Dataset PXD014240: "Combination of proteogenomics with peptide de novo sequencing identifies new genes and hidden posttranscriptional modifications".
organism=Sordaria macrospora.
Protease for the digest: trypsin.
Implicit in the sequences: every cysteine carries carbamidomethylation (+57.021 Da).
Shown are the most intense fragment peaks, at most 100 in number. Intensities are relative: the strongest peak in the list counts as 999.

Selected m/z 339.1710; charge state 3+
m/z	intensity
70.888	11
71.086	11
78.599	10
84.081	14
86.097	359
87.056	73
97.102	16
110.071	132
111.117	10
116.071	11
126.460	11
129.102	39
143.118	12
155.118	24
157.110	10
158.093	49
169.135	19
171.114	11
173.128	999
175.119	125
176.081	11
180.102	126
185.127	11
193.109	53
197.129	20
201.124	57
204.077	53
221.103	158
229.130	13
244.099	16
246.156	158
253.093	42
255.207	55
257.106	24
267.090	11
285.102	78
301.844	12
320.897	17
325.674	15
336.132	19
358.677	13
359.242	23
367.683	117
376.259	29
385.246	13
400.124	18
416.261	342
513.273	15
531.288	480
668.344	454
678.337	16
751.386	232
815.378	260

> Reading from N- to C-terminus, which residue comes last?
Residue: arginine (R).

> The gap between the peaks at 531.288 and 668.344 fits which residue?
The residue mass of histidine (H) is 137.059, which matches the gap of 137.056.

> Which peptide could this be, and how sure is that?
  SLM(+15.99)HDGLAR (99%)

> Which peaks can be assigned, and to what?
173.128 -> a2, 531.288 -> y5, 668.344 -> y6, 86.097 -> immonium L/I, 416.261 -> y4, 815.378 -> y7, 751.386 -> y7-CH4SO, 246.156 -> y2, 110.071 -> immonium H, 175.119 -> y1, 285.102 -> int(M(+15.99)H), 201.124 -> b2, 158.093 -> y1-NH3, 253.093 -> int(HD), 257.106 -> int(M(+15.99)H-CO), 359.242 -> y3, 513.273 -> y5-H2O, 325.674 -> y6-H2O²⁺, 229.130 -> y2-NH3, 143.118 -> int(GL-CO), 171.114 -> int(GL), 185.127 -> int(LA), 157.110 -> y1-H2O